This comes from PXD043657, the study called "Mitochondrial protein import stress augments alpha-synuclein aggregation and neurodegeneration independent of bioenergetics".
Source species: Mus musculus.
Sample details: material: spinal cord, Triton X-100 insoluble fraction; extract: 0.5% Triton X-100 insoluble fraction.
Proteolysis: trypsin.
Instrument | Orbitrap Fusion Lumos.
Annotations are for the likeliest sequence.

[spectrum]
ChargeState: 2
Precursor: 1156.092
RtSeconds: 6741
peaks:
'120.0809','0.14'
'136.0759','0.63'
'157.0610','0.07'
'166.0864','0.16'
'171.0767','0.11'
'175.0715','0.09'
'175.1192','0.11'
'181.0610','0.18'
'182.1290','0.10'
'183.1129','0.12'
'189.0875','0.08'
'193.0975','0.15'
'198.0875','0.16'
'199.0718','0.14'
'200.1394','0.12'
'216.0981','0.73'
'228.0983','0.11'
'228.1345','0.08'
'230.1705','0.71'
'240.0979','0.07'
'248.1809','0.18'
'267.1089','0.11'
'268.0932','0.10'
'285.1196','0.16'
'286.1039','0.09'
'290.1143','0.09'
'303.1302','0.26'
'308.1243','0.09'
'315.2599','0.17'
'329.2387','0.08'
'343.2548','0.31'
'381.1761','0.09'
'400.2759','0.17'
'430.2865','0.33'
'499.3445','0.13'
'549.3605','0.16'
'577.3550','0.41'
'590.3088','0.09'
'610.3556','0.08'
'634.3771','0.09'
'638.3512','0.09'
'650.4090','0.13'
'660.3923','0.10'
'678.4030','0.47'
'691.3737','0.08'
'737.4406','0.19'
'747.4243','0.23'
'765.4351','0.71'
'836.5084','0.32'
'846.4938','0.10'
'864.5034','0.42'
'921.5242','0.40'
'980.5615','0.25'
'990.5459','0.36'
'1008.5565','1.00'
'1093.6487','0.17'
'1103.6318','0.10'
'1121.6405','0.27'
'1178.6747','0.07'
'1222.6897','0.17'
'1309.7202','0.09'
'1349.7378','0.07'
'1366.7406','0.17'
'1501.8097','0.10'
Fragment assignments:
m/z 166.0864: y1
m/z 343.2548: b1
m/z 430.2865: b2
m/z 577.3550: b3
m/z 678.4030: b4
m/z 765.4351: b5
m/z 864.5034: b6
m/z 921.5242: b7
m/z 1008.5565: b8
m/z 1121.6405: b9
m/z 1222.6897: b10
m/z 1309.7202: b11
m/z 1366.7406: b12
m/z 660.3923: b4-H2O
m/z 747.4243: b5-H2O
m/z 846.4938: b6-H2O
m/z 990.5459: b8-H2O
m/z 1103.6318: b9-H2O
m/z 315.2599: a1
m/z 549.3605: a3
m/z 650.4090: a4
m/z 737.4406: a5
m/z 836.5084: a6
m/z 980.5615: a8
m/z 1093.6487: a9
m/z 157.0610: int. SS-H2O
m/z 171.0767: int. TS-H2O
m/z 175.0715: int. SS
m/z 189.0875: int. TS
m/z 198.0875: int. SQ-H2O
m/z 200.1394: int. QV-CO
m/z 216.0981: int. SQ
m/z 228.1345: int. QV
m/z 285.1196: int. SQS-H2O
m/z 290.1143: int. SGY-H2O
m/z 303.1302: int. SQS
m/z 308.1243: int. SGY
m/z 120.0809: immonium F
m/z 136.0759: immonium Y
m/z 230.1705: cleaved tag
Sequence: [TMT6plex]-LSFTSVGSITSGYSQSSQVF
How sure: 99%
Explained intensity: 81%
Source protein: Neurofilament light polypeptide (Nefl, P08551)
Position in protein: 401-420
Protein's organism: Mus musculus
Cleavage: one end was not made by the enzyme